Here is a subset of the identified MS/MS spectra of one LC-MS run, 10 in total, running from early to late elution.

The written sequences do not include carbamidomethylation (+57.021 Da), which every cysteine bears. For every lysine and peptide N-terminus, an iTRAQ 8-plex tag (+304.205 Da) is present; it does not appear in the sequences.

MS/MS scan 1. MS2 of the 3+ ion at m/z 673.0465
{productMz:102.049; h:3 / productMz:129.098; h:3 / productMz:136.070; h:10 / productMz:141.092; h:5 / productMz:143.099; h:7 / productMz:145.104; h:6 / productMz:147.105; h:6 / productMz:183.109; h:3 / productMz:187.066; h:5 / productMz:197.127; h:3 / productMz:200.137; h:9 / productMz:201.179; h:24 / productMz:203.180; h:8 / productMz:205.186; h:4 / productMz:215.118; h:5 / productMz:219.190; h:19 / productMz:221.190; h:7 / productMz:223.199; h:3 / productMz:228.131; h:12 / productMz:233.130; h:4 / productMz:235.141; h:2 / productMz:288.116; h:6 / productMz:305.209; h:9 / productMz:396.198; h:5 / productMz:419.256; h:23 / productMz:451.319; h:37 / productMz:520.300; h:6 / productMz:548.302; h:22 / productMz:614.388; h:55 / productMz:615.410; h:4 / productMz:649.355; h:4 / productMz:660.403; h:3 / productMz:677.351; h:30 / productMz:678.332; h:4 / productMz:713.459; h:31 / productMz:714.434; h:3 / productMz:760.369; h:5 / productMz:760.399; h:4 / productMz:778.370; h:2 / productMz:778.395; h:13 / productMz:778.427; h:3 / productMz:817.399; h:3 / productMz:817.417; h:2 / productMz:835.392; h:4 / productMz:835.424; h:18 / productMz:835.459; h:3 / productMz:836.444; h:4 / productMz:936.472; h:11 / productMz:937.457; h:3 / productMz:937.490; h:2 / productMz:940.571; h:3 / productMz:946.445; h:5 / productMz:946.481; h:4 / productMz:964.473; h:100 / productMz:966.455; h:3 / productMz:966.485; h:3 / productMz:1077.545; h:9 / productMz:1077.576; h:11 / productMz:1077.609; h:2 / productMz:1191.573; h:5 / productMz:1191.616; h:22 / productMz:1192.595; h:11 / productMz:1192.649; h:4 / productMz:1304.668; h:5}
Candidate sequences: {"NEETGEINIVYK": "99%"}
PTMs: only the fixed ones; Formula: C75[13C]14H145N21[15N]2O29
Assigned peaks:
| m/z | ion |
|---|---|
| 451.319 | y1 |
| 614.388 | y2 |
| 713.459 | y3 |
| 940.571 | y5 |
| 419.256 | b1 |
| 548.302 | b2 |
| 677.351 | b3 |
| 778.395 | b4 |
| 835.424 | b5 |
| 964.473 | b6 |
| 1077.545 | b7 |
| 1191.573 | b8 |
| 1304.668 | b9 |
| 760.369 | b4-H2O |
| 817.399 | b5-H2O |
| 946.445 | b6-H2O |
| 520.300 | a2 |
| 649.355 | a3 |

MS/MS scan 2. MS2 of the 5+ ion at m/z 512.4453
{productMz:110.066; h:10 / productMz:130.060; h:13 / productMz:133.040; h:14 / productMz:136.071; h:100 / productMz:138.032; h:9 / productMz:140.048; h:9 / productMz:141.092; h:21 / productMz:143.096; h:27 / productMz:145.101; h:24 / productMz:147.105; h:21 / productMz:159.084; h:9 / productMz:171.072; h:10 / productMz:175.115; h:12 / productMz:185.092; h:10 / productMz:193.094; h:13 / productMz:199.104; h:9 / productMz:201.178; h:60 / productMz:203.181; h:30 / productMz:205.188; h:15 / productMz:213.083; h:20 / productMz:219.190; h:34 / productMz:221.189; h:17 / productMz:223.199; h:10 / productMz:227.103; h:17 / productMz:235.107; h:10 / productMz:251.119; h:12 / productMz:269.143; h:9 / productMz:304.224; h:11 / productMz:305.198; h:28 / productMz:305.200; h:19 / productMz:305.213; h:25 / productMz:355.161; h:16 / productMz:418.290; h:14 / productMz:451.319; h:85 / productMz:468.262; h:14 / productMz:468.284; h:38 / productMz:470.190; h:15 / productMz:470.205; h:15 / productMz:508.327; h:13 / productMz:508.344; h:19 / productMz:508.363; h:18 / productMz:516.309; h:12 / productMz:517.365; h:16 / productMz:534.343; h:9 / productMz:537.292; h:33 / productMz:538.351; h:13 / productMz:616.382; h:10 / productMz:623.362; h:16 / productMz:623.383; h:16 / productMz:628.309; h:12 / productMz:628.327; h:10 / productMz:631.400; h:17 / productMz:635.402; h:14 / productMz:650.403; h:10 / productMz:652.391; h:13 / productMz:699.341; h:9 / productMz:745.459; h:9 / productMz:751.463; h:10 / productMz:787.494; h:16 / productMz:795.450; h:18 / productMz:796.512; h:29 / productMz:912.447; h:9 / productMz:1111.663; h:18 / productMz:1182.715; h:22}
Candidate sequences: {"YCAPDPEQDFSTGYDGK": "90%"}
PTMs: only the fixed ones; Formula: C98[13C]14H164N26[15N]2O38S
Assigned peaks:
| m/z | ion |
|---|---|
| 451.319 | y1 |
| 508.344 | y2 |
| 623.362 | y3 |
| 468.284 | b1 |
| 628.309 | b2 |
| 699.341 | b3 |
| 305.213 | cleaved tag |

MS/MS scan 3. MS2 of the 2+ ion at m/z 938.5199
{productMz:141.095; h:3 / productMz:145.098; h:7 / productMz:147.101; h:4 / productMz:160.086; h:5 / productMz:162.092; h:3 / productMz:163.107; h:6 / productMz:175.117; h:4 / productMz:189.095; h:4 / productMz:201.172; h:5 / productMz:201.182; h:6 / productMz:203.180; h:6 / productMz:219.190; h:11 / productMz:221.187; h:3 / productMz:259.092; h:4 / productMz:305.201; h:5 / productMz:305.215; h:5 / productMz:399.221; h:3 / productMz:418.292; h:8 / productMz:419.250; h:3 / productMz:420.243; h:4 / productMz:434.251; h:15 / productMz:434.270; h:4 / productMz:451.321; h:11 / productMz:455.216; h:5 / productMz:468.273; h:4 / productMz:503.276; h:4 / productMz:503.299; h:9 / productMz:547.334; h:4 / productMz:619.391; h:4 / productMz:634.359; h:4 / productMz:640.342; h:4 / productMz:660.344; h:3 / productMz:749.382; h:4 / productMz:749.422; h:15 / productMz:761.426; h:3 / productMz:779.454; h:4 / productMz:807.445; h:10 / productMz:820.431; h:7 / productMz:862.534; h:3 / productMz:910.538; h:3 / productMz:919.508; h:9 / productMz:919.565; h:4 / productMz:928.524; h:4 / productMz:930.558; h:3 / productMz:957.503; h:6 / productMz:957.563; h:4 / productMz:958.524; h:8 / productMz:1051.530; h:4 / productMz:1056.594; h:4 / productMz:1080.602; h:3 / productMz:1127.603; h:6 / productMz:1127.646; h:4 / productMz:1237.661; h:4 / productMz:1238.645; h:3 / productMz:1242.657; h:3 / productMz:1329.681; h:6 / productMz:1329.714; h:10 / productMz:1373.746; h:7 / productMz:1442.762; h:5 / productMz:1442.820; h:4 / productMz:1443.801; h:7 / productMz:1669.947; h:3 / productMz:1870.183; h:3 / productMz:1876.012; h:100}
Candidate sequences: {"EISDAVPIEDVAGTR": "99%"}
PTMs: only the fixed ones; Formula: C73[13C]7H134N21[15N]O29
Assigned peaks:
| m/z | ion |
|---|---|
| 175.117 | y1 |
| 503.299 | y5 |
| 957.503 | y9 |
| 1127.603 | y11 |
| 1242.657 | y12 |
| 1329.681 | y13 |
| 1442.762 | y14 |
| 434.251 | b1 |
| 547.334 | b2 |
| 820.431 | b5 |
| 919.508 | b6 |
| 1876.012 | parent |
| 305.215 | cleaved tag |

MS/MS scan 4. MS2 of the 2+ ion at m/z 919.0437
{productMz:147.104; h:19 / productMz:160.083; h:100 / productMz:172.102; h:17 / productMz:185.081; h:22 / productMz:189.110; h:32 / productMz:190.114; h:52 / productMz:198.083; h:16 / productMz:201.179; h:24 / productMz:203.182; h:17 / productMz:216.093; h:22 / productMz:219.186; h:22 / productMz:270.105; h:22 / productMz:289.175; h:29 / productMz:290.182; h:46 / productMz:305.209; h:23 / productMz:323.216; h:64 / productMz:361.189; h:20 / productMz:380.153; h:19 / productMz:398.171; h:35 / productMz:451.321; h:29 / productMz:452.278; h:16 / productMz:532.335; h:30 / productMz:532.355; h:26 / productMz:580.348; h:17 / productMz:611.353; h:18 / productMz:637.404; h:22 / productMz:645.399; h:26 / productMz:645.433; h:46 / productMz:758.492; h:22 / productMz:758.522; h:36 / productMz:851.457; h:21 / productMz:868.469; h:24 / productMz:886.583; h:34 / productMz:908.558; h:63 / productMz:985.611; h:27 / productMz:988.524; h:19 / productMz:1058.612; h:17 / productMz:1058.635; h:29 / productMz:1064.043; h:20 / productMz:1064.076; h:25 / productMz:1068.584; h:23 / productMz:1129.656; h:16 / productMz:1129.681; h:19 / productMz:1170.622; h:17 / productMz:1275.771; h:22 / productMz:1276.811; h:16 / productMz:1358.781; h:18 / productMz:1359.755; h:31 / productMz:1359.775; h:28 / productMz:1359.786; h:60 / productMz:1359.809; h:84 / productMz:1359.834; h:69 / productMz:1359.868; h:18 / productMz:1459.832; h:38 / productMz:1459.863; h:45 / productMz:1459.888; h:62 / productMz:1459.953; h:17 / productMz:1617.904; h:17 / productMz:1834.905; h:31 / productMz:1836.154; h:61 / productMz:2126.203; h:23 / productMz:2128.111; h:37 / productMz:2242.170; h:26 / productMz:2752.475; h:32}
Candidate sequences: {"FQVGDHLVWK": "90%"}
PTMs: only the fixed ones; Formula: C73[13C]14H133N21[15N]2O20
Assigned peaks:
| m/z | ion |
|---|---|
| 451.321 | y1 |
| 637.404 | y2 |
| 452.278 | b1 |
| 580.348 | b2 |
| 851.457 | b5 |
| 988.524 | b6 |

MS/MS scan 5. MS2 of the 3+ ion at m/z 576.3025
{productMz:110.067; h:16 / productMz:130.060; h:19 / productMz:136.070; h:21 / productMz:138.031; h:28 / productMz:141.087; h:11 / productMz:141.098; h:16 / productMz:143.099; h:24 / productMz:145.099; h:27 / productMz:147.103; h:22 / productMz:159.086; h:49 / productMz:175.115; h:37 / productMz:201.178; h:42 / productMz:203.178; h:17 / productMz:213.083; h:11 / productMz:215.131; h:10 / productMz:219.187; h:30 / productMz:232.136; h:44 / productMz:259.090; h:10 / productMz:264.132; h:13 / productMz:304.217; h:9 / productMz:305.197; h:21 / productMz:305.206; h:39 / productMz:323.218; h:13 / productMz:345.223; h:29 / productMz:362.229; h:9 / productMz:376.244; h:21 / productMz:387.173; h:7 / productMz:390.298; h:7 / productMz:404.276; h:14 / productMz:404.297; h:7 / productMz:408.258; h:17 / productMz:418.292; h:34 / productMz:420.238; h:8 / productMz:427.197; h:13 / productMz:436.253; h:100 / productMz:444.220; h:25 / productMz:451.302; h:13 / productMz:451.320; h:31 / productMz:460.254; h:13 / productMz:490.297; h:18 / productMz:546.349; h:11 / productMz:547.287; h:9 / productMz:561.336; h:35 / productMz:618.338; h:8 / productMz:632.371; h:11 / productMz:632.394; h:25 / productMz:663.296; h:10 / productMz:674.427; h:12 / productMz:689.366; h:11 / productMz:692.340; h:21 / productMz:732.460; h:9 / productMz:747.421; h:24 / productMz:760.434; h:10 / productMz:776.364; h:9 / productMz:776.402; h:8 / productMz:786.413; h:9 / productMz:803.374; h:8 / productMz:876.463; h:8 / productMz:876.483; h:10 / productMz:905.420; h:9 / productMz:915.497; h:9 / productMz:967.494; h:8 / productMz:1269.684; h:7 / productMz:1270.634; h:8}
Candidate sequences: {"MPVQFQTFPDGR": "99%"}
PTMs: only the fixed ones; Formula: C71[13C]7H119N20[15N]O21S
Assigned peaks:
| m/z | ion |
|---|---|
| 232.136 | y2 |
| 444.220 | y4 |
| 692.340 | y6 |
| 436.253 | b1 |
| 632.371 | b3 |
| 760.434 | b4 |
| 427.197 | y4-NH3 |
| 803.374 | y7-NH3 |
| 408.258 | a1 |

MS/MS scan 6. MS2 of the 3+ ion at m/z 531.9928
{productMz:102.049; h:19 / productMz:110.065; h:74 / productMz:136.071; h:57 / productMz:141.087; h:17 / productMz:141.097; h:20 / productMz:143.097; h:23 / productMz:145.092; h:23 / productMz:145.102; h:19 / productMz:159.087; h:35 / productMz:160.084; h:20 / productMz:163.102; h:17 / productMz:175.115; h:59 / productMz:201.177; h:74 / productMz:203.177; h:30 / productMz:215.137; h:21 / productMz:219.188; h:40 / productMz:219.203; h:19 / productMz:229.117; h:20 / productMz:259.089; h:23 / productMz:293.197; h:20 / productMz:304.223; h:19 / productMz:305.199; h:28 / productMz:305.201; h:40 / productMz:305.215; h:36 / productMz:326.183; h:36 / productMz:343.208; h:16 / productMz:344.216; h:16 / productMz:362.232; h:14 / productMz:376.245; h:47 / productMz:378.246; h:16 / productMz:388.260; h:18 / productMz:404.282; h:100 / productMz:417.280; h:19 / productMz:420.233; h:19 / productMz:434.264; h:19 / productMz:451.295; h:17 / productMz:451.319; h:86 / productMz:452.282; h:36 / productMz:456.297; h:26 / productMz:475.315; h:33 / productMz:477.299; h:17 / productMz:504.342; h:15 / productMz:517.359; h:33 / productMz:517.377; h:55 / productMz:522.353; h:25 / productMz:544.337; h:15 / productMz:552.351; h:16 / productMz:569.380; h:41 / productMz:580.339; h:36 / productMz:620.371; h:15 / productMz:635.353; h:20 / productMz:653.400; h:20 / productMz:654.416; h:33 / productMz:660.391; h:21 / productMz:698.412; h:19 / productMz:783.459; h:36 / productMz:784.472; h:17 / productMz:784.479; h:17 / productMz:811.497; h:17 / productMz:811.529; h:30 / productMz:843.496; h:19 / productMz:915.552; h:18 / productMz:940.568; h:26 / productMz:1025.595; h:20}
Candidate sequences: {"VLHELELLPAR": "99%"}
PTMs: only the fixed ones; Formula: C66[13C]7H124N19[15N]O19; Protein: Glutamate decarboxylase (Ahy_A07g032217, A0A444YCC5)
Assigned peaks:
| m/z | ion |
|---|---|
| 343.208 | y3 |
| 456.297 | y4 |
| 569.380 | y5 |
| 698.412 | y6 |
| 811.497 | y7 |
| 404.282 | b1 |
| 517.359 | b2 |
| 654.416 | b3 |
| 783.459 | b4 |
| 1025.595 | b6 |
| 326.183 | y3-NH3 |
| 552.351 | y5-NH3 |

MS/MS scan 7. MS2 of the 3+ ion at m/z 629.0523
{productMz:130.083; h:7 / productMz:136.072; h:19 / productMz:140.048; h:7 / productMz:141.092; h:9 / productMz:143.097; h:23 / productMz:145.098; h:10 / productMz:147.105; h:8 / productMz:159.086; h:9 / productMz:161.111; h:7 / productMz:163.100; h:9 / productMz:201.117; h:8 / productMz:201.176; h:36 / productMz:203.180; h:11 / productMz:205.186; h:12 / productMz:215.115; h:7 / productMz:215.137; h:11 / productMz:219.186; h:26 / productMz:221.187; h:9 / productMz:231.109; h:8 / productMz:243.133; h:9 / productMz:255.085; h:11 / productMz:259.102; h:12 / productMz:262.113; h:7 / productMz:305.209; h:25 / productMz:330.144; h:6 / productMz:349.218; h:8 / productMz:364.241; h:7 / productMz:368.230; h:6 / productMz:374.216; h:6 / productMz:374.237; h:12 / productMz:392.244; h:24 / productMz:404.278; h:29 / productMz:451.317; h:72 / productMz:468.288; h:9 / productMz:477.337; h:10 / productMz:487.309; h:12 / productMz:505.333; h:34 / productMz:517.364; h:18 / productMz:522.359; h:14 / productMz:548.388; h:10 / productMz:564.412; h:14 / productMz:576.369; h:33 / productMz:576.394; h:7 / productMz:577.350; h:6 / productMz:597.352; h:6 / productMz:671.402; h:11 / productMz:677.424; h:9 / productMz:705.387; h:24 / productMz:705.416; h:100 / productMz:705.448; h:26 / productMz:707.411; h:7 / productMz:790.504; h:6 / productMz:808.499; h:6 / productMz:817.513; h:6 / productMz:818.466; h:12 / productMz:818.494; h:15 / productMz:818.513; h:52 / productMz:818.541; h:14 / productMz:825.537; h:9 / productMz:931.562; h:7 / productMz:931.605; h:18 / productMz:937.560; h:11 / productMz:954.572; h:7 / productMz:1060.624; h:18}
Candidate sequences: {"SLAEIIEFNIK": "99%"}
PTMs: only the fixed ones; Formula: C73[13C]14H145N19[15N]2O24
Assigned peaks:
| m/z | ion |
|---|---|
| 451.317 | y1 |
| 564.412 | y2 |
| 954.572 | y5 |
| 392.244 | b1 |
| 505.333 | b2 |
| 576.369 | b3 |
| 705.416 | b4 |
| 818.494 | b5 |
| 931.562 | b6 |
| 1060.624 | b7 |
| 808.499 | y4-NH3 |
| 487.309 | b2-H2O |
| 477.337 | a2 |
| 790.504 | a5 |

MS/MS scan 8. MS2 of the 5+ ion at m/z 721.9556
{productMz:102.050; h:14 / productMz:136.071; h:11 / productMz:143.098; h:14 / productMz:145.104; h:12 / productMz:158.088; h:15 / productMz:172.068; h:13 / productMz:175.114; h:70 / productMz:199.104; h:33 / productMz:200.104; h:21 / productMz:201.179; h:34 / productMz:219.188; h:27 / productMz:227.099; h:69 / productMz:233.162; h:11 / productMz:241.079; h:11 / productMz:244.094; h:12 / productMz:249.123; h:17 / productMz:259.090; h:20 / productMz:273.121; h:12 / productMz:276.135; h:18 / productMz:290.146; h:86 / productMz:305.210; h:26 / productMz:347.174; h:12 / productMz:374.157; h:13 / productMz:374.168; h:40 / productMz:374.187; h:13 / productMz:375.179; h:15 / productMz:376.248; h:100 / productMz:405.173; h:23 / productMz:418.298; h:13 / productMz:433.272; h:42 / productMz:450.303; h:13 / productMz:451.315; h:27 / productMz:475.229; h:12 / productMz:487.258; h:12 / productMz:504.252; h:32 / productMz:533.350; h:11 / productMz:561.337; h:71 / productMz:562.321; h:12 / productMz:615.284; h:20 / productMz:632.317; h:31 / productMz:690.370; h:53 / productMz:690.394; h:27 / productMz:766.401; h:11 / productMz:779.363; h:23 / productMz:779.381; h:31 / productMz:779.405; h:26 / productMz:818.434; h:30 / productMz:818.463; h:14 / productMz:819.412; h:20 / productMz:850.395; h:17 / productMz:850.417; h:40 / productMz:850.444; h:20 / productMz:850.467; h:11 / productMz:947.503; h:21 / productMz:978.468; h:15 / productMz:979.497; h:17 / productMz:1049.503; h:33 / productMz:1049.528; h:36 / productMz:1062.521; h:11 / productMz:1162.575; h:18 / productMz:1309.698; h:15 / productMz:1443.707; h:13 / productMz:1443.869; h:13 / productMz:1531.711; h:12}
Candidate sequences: {"AGQEQENEGGNIFSGFTPEFLAQAFQVDDR": "90%"}
PTMs: only the fixed ones; Formula: C151[13C]7H233N42[15N]O54
Assigned peaks:
| m/z | ion |
|---|---|
| 290.146 | y2 |
| 405.173 | y3 |
| 779.363 | y6 |
| 850.395 | y7 |
| 978.468 | y8 |
| 1049.503 | y9 |
| 1162.575 | y10 |
| 376.248 | b1 |
| 433.272 | b2 |
| 561.337 | b3 |
| 690.370 | b4 |
| 818.434 | b5 |
| 1531.711 | b12 |
| 273.121 | y2-NH3 |
| 615.284 | y5-NH3 |
| 244.094 | int(EGG) |
| 347.174 | int(QAF) |
| 374.168 | int(PEF) |
| 475.229 | int(QAFQ) |
| 487.258 | int(PEFL) |
| 305.210 | cleaved tag |

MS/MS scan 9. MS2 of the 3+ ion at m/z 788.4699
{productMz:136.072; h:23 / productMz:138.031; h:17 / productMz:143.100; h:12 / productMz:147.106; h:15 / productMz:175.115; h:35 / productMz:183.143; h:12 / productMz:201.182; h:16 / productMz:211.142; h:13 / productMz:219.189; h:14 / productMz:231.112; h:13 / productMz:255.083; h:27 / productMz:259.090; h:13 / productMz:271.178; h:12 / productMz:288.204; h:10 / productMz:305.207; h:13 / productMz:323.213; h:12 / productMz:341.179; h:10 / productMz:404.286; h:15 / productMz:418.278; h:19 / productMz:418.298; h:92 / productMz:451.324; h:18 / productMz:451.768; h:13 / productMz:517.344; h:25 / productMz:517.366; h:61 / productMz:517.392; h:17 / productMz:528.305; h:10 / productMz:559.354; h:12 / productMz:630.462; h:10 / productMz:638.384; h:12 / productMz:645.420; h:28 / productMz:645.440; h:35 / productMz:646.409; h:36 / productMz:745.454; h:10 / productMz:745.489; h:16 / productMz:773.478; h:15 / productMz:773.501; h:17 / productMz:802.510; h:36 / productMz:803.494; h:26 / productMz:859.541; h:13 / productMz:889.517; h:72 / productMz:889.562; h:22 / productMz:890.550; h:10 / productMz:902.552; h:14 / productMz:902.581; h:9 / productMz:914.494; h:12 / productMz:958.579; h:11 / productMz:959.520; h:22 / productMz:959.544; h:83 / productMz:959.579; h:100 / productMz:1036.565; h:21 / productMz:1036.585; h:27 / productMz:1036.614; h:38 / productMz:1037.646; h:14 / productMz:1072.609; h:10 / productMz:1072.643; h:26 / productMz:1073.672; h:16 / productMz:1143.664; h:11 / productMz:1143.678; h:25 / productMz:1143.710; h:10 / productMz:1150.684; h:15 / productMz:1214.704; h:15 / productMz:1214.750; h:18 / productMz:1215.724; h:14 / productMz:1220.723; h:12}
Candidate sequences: {"LVQQEGLAALFSGVSATVLR": "99%"}
PTMs: only the fixed ones; Formula: C99[13C]7H179N28[15N]O31; Protein: Mitochondrial uncoupling protein (Ahy_Scaffold1g107511, A0A444WW58)
Assigned peaks:
| m/z | ion |
|---|---|
| 288.204 | y2 |
| 559.354 | y5 |
| 745.454 | y7 |
| 889.517 | y9 |
| 1036.585 | y10 |
| 1220.723 | y12 |
| 418.298 | b1 |
| 517.366 | b2 |
| 645.420 | b3 |
| 773.478 | b4 |
| 959.544 | b6 |
| 1072.643 | b7 |
| 1143.664 | b8 |
| 1214.704 | b9 |
| 271.178 | y2-NH3 |
| 745.489 | a4 |

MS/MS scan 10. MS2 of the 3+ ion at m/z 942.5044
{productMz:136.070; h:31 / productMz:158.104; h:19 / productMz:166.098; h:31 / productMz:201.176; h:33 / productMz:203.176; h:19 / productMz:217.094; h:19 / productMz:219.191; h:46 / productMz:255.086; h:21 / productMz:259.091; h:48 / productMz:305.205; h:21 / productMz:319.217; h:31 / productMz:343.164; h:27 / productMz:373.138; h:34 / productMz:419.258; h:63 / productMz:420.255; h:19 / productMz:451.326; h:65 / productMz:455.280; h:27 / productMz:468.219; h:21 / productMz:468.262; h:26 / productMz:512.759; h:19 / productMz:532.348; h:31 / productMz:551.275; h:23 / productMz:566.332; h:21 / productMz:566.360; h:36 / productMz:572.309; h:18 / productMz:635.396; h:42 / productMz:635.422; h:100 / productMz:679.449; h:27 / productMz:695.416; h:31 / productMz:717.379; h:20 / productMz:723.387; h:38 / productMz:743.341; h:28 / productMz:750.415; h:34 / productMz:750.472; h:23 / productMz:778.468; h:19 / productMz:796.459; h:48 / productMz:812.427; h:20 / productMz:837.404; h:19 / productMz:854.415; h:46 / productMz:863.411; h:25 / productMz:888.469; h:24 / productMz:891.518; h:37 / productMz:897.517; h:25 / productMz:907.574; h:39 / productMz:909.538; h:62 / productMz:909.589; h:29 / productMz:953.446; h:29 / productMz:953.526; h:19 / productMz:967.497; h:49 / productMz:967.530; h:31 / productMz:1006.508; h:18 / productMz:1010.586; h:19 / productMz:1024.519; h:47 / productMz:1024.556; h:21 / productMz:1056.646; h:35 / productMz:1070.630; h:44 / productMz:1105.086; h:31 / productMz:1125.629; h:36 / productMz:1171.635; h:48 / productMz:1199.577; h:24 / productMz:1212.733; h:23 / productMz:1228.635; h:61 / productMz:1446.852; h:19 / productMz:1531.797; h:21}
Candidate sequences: {"DMATMLGFGIGDELYDLIDK": "90%"}
PTMs: only the fixed ones; Formula: C112[13C]14H201N27[15N]2O39S2
Assigned peaks:
| m/z | ion |
|---|---|
| 451.326 | y1 |
| 566.360 | y2 |
| 1070.630 | y6 |
| 551.275 | b2 |
| 854.415 | b5 |
| 967.497 | b6 |
| 1024.519 | b7 |
| 1006.508 | b7-H2O |

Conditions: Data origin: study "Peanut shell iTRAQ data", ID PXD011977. In terms of species, the sample is from Arachis hypogaea. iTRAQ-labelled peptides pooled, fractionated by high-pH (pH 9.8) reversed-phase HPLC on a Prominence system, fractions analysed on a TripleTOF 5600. Conditions of this sample: run type: fraction series; material: shell; extract: high-pH reversed-phase peptide fraction; itraq channels: mixed treatment conditions. Proteins were subjected to digestion with trypsin. MS used: TripleTOF 5600.